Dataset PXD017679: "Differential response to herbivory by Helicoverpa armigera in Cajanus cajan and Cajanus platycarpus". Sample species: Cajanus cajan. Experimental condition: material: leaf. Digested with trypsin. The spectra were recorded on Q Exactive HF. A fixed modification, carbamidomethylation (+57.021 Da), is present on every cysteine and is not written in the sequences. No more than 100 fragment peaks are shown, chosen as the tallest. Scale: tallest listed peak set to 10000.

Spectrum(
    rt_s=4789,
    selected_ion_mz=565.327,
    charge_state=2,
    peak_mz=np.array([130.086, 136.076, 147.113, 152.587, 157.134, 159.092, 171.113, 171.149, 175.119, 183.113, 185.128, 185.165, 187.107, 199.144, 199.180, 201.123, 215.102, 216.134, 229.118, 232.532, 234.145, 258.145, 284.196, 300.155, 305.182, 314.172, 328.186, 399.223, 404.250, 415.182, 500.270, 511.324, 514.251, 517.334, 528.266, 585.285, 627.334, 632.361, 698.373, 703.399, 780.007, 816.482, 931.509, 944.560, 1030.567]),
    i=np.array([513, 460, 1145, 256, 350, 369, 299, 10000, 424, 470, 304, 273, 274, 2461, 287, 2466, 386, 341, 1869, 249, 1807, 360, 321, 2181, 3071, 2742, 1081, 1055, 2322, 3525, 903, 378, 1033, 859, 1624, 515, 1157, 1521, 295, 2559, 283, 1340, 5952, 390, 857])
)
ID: VVDLADIVASK (confident)
Mods: none
Theoretical neutral mass: 1128.6390 Da
Backbone bonds with an ion: 9 of 10
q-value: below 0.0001
From protein: Glyceraldehyde-3-phosphate dehydrogenase (KK1_044143, A0A151QX09)
Protein's organism: Cajanus cajan
Precursor neutral mass: 1128.639 Da
What each peak is:
y1-NH3: 130.086
y1: 147.113
internal-LA-CO: 157.134
internal-VA: 171.113
a2: 171.149
internal-LA: 185.128
internal-VD-CO: 187.107
b2: 199.144
internal-DL-CO: 201.123
internal-VD: 215.102
y2-H2O: 216.134
internal-DL: 229.118
y2: 234.145
internal-VAS: 258.145
internal-IVA: 284.196
internal-DLA: 300.155
y3: 305.182
b3: 314.172
internal-VDL: 328.186
internal-VDLA: 399.223
y4: 404.250
internal-DLAD: 415.182
y5: 517.334
y6: 632.361
y7: 703.399
y8: 816.482
y9: 931.509